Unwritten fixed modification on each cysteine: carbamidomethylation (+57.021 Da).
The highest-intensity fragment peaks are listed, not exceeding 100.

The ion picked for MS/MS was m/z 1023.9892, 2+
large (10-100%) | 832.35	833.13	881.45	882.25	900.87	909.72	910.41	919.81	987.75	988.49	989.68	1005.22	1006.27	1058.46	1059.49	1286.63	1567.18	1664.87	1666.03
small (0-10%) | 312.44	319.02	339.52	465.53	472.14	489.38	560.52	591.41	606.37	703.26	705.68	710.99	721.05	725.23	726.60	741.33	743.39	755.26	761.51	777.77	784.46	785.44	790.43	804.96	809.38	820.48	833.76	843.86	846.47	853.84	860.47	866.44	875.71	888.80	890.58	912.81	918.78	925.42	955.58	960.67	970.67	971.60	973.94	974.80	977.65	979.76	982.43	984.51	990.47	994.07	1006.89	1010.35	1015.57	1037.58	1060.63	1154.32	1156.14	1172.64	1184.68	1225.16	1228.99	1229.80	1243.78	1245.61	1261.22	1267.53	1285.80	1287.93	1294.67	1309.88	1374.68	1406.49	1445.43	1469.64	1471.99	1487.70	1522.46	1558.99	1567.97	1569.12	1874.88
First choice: VEGPPPPSGGLPGTEN[Deamidated]ADQAR
ID confidence: confident, 98%
Molecular formula: C86H135N25O33
Calculated mass: 2045.9654 Da
Precursor mass error: -0.8 ppm
Share of listed intensity explained: 51%
Backbone bonds with an ion: 10 of 20
Observed mass: 2045.964 Da
Identified fragments: y18++ = 881.45; y10 = 1059.49; y19++ = 909.72; b11 = 988.49; b11 isotope = 989.68; y17++ = 833.13; y17 = 1664.87; y17 isotope = 1666.03; y19-H2O++ = 900.87; y13 = 1286.63; y10 isotope = 1060.63; b16-H2O = 1469.64; b8 = 761.51; a9 = 790.43; y4 = 489.38; y4-NH3 = 472.14; b11-H2O = 970.67; y11 = 1172.64; b16 = 1487.70; y16++ = 784.46; b8-H2O = 743.39; b14 = 1243.78

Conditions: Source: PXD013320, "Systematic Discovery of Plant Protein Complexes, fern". Sample origin: Ceratopteris richardii. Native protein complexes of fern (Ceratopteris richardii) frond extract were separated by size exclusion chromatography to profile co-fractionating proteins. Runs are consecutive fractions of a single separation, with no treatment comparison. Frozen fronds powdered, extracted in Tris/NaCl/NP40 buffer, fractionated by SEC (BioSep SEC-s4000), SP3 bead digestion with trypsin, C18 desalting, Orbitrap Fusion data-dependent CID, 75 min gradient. The sample: run type: fraction series; material: frond extract; extract: native extract, size exclusion chromatography. The proteins had been digested by trypsin. Data were collected on Orbitrap Fusion. Expect fragment mass errors of up to 0.5 m/z.